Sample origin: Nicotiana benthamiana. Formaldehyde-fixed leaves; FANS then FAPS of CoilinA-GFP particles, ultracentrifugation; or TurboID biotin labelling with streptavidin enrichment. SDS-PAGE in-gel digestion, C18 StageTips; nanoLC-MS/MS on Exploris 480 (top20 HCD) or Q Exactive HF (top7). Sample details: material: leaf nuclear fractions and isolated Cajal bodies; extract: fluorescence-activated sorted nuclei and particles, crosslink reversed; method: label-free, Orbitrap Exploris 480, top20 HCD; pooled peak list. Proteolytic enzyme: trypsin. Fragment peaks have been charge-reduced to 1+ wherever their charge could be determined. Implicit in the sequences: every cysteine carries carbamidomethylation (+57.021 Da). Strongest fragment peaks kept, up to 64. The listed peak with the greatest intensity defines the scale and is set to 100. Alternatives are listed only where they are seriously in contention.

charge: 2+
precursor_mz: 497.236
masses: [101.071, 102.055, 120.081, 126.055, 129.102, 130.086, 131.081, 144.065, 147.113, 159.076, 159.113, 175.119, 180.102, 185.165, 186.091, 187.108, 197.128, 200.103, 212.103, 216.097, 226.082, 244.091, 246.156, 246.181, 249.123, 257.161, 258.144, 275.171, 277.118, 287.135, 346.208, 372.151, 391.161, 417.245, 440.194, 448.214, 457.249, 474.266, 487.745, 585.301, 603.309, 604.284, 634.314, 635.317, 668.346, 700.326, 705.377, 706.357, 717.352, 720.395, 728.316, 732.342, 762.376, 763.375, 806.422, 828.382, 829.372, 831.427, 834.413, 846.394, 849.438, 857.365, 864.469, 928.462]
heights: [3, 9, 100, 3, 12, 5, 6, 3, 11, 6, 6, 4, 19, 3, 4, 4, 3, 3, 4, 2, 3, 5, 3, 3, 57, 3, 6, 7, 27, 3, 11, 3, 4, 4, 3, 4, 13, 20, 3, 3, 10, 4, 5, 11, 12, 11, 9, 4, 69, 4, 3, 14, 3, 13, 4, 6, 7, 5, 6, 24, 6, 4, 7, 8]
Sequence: FENEGAAQK
Est. probability: 99%
Modifications: none
Chemical formula: C42H64N12O16
Theoretical neutral mass: 992.4563 Da
Share of listed intensity explained: 66%
Cleavages seen: 8 of 8
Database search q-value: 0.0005
Measured neutral mass: 992.457 Da
Residues whose order the peaks leave open: none
Peak annotations: {"147.11": "y1 +K", "275.17": "y2 +Q", "346.21": "y3 +A", "417.25": "y4 +A", "474.27": "y5 +G", "603.31": "y6 +E", "717.35": "y7 +N", "846.39": "y8 +E", "277.12": "b2 +FE", "391.16": "b3 +N", "129.10": "y1-H2O", "130.09": "y1-NH3", "257.16": "y2-H2O", "258.14": "y2-NH3", "585.30": "y6-H2O", "700.33": "y7-NH3", "828.38": "y8-H2O", "829.37": "y8-NH3", "249.12": "a2", "200.10": "internal AQ", "216.10": "internal EN-CO", "226.08": "internal EN-H2O", "244.09": "internal EN", "372.15": "internal NEGA", "101.07": "immonium Q", "102.06": "immonium E", "120.08": "immonium F"}